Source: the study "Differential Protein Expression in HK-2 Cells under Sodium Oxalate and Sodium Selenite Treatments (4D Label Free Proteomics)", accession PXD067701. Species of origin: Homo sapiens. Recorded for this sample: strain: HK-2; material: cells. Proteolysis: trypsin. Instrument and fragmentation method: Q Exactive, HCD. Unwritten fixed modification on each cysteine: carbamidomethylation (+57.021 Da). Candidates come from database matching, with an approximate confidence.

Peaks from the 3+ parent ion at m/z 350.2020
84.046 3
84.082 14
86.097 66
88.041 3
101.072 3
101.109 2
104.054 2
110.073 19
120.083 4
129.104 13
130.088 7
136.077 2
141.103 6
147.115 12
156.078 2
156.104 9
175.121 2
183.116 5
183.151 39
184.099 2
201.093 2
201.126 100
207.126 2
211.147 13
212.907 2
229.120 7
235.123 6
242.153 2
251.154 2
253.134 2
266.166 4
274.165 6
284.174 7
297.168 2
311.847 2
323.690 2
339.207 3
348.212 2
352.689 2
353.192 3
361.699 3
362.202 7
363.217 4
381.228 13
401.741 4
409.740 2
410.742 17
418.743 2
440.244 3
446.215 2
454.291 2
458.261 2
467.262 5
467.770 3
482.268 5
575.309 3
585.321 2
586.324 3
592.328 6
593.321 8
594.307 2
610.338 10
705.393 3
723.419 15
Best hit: DIPLQTPHK
How sure: 0.99
Monoisotopic mass: 1047.5713 Da | Backbone bonds with an ion: 6 of 8 | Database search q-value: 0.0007 | Measured neutral mass: 1047.584 Da | Peptide ends: one end was not made by the enzyme | Order taken from the database: D1-I2, Q5-T6
Fragment matches: 147.115 = y1; 284.174 = y2; 381.228 = y3; 610.338 = y5; 723.419 = y6; 410.742 = y7(2+); 274.165 = y7(3+); 229.120 = b2; 129.104 = y1-H2O; 130.088 = y1-NH3; 363.217 = y3-H2O; 592.328 = y5-H2O; 401.741 = y7-H2O(2+); 88.041 = a1; 201.126 = a2; 183.151 = int IP-CO; 207.126 = int PH-CO; 211.147 = int IP; 235.123 = int PH; 242.153 = int LQ; 339.207 = int PLQ; 84.046 = Imm-Q-NH3; 84.082 = Imm-K-NH3; 86.097 = Imm-L/I; 101.072 = Imm-Q; 101.109 = Imm-K; 110.073 = Imm-H